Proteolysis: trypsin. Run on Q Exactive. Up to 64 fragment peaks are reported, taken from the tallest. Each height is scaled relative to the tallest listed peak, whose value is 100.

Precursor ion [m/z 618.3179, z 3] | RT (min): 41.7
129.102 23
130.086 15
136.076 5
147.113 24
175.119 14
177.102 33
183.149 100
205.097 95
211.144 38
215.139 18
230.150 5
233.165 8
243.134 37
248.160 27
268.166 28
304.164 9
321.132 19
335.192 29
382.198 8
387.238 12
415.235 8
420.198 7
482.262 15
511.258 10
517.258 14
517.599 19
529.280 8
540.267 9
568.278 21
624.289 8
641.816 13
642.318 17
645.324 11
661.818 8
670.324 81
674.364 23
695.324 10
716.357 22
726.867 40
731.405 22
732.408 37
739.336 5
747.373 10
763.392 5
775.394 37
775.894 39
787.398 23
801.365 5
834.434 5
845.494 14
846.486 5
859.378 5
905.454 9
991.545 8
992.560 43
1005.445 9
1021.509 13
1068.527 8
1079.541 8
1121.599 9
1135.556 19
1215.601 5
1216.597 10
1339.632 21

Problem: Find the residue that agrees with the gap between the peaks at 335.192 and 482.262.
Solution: Here the gap is 147.070, a match for phenylalanine (F) with its residue mass of 147.068.

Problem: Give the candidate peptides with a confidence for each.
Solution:
- FGVPLGFGGPHAAYFSTK, probability 0.99

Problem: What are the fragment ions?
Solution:
147.113: y1
248.160: y2
335.192: y3
482.262: y4
645.324: y5
716.357: y6
787.398: y7
1021.509: y9
511.258: y9++
1135.556: y11
568.278: y11++
641.816: y12++
1339.632: y13
670.324: y13++
726.867: y14++
775.394: y15++
205.097: b2
304.164: b3
129.102: y1-H2O
130.086: y1-NH3
230.150: y2-H2O
661.818: y13-NH3++
177.102: a2
183.149: int. PL-CO
211.144: int. PL
268.166: int. PLG
415.235: int. PLGF
529.280: int. PLGFGG
136.076: imm(Y)
642.318: y12++ isotope
775.894: y15++ isotope